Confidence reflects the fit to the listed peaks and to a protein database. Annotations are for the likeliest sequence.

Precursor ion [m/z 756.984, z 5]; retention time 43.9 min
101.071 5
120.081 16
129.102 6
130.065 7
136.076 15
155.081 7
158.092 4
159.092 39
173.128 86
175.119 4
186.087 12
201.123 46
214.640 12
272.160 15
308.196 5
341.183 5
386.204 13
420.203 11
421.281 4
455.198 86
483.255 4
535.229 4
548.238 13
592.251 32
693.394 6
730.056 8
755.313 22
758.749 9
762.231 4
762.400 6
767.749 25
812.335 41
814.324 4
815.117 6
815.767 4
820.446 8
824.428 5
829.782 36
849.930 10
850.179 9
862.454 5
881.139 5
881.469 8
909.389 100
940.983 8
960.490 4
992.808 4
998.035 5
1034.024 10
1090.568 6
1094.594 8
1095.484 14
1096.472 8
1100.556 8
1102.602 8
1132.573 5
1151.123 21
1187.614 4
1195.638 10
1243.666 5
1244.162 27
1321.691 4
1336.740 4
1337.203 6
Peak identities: 175.119 [y1 +R], 420.203 [y3 +NM], 535.229 [y4 +D], 592.251 [y5 +G], 755.313 [y6 +Y], 812.335 [y7 +G], 909.389 [y8 +P], 455.198 [y8++], 548.238 [y9++ +W], 1132.573 [y28+++], 201.123 [b2 +TV], 272.160 [b3 +A], 386.204 [b4 +N], 483.255 [b5 +P], 693.394 [b7 +PL], 158.092 [y1-NH3], 998.035 [b17-H2O++], 173.128 [a2], 155.081 [int(PG)], 186.087 [int(AN)], 308.196 [int(PPL)], 421.281 [int(PPLI)], 120.081 [immonium F], 136.076 [immonium Y], 159.092 [immonium W]
Rank 1: TVANPPLIFNVNWFRKDKNGNFIWPGYGDNMR
Assignment confidence: high, 90%
Modified residues: none
Theoretical neutral mass: 3779.8783 Da
Intensity explained: 63%
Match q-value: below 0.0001
Source protein: Phosphoenolpyruvate carboxykinase [GTP] (pckG, B2URF0)
Protein's organism: Akkermansia muciniphila
Measured neutral mass: 3779.884 Da

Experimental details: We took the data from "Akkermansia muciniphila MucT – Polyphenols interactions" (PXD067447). The sample originates from Akkermansia muciniphila ATCC BAA-835. Sample conditions: strain: MucT (ATCC BAA-835); material: cells; medium: basal medium; treatment: vehicle control; time: 21 h. The digesting enzyme was trypsin. Spectra from Orbitrap Exploris 480, fragmentation method HCD.